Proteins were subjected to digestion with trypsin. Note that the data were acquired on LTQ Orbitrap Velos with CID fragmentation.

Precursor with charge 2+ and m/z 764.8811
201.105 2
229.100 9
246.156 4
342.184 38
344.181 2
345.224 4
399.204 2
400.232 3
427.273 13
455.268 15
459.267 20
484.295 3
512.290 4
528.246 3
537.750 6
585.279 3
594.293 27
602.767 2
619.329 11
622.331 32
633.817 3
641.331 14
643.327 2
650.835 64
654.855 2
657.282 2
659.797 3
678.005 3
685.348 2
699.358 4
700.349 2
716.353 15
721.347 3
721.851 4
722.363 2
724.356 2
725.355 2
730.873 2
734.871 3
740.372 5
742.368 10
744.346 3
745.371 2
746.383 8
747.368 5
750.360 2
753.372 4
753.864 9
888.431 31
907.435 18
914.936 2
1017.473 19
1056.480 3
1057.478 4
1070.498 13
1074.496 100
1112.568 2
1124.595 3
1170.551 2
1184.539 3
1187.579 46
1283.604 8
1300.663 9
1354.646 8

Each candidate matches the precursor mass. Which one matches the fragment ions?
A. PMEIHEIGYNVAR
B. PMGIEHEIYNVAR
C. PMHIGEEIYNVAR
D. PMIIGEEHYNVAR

Final answer: D, PMIIGEEHYNVAR. The matched b and y ions number 13 for A, 15 for B, 13 for C and 23 for D.

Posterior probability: 0.99
Matched peaks:
- a2+, 201.105
- b2+, 229.100
- y2+, 246.156
- b3+, 342.184
- y3+, 345.224
- a4+, 427.273
- b4+, 455.268
- y4+, 459.267
- a5+, 484.295
- b5+, 512.290
- y9++, 537.750
- y10++, 594.293
- y5+, 622.331
- b6+, 641.331
- y11++, 650.835
- y12++, 716.353
- y6-NH3+, 742.368
- y7+, 888.431
- b8+, 907.435
- y8+, 1017.473
- y9-H2O+, 1056.480
- y9-NH3+, 1057.478
- b9+, 1070.498
- y9+, 1074.496
- y10-NH3+, 1170.551
- b10+, 1184.539
- y10+, 1187.579
- b11+, 1283.604
- y11+, 1300.663
- b12+, 1354.646